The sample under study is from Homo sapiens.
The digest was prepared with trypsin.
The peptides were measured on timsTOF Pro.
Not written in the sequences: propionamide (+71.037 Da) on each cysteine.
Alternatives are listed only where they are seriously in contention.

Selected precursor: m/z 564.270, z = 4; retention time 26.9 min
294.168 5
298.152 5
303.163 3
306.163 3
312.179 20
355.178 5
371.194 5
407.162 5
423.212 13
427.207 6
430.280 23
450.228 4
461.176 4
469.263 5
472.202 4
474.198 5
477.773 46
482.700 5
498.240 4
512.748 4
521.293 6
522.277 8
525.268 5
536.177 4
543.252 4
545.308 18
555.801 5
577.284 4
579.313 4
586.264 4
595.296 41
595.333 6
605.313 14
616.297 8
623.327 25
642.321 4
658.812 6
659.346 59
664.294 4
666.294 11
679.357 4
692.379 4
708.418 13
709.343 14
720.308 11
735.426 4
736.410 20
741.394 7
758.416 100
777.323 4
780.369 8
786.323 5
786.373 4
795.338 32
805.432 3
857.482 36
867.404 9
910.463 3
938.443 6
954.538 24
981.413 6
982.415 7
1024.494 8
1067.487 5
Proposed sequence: RHEVTICNYEASANPADHR
Confidence: very strong
Competing matches: n/a
Modified residues: only the fixed ones | Molecular formula: C93H144N32O32S | Calculated monoisotopic mass: 2253.0345 Da | Explained intensity: 35% | Protein's organism: Homo sapiens | Residues whose order the peaks leave open: R1-H2, H18-R19
Assigned peaks:
294.168 5 b2+
298.152 5 y5++
303.163 3 b5-H2O++
306.163 3 none
312.179 20 y2+
355.178 5 y6++
371.194 5 none
407.162 5 none
423.212 13 b3+
427.207 6 y3+
430.280 23 none
450.228 4 none
461.176 4 none
469.263 5 none
472.202 4 none
474.198 5 none
477.773 46 none
482.700 5 none
498.240 4 y4+
512.748 4 b8++
521.293 6 none
522.277 8 b4+
525.268 5 none
536.177 4 none
543.252 4 none
545.308 18 none
555.801 5 none
577.284 4 y5-H2O+
579.313 4 none
586.264 4 b15+++
595.296 41 y5+
595.333 6 a5+
605.313 14 b5-H2O+
616.297 8 none
623.327 25 b5+
642.321 4 none
658.812 6 b10++
659.346 59 none
664.294 4 y12-NH3++
666.294 11 none
679.357 4 none
692.379 4 none
708.418 13 a6+
709.343 14 y6+
720.308 11 none
735.426 4 none
736.410 20 b6+
741.394 7 none
758.416 100 none
777.323 4 none
780.369 8 y7+
786.323 5 none
786.373 4 none
795.338 32 none
805.432 3 none
857.482 36 none
867.404 9 y8+
910.463 3 b7+
938.443 6 y9+
954.538 24 none
981.413 6 none
982.415 7 none
1024.494 8 b8+
1067.487 5 y10+